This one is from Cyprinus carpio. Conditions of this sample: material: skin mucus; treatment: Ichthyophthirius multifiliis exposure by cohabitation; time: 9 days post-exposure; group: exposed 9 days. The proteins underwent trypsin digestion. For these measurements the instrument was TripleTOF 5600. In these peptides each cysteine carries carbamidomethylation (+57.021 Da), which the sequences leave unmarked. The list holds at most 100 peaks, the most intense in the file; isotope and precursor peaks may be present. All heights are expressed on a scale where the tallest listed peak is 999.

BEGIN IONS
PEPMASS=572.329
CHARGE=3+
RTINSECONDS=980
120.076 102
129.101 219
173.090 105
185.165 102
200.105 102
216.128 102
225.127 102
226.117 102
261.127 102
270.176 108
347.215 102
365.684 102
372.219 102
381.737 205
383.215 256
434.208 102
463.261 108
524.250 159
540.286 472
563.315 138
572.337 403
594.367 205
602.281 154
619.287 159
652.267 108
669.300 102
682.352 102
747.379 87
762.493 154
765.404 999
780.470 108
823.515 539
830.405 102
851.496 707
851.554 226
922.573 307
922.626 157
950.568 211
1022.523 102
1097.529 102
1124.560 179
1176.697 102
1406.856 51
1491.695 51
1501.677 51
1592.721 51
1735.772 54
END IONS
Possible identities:
- VLRPQVSAVPQHAQGK (prob. 90%)
Modifications: none
Calculated mass: 1713.9638 Da
Intensity explained: 47%
Order not fixed by the main ion series: V1-Q5, P10-Q11, H12-K16
Peak assignments:
ion	m/z
y5	540.29
y7	765.40
y10	1022.52
b5	594.37
b6++	347.22
b7	780.47
b8	851.50
b9	950.57
y1-H2O	129.10
b7-H2O++	381.74
a2	185.17
a9	922.57
internal PQHA	434.21
internal PQHAQG	619.29